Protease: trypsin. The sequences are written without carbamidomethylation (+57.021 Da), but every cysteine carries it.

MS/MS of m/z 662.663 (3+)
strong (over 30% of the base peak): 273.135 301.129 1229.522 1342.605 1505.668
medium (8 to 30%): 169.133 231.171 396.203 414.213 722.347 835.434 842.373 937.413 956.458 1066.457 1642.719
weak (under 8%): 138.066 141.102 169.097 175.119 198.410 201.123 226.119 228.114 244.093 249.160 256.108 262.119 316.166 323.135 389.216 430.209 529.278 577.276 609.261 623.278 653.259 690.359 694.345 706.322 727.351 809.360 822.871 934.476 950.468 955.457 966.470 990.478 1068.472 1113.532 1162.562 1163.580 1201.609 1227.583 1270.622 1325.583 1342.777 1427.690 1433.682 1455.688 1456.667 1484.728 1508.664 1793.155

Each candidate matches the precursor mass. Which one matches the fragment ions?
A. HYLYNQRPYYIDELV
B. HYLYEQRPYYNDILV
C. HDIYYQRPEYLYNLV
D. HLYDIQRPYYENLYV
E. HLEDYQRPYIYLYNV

Chosen: B (HYLYEQRPYYNDILV). Ion matches (b and y): 4 for A, 7 for B, 1 for C, 1 for D and 0 for E.

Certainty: 99%
Fragment matches: 231.171: y2, 273.135: a2, 301.129: b2, 396.203: b3-H2O, 414.213: b3, 577.276: b4, 653.259: int(PYYND), 706.322: b5, 990.478: b7, 1642.719: b12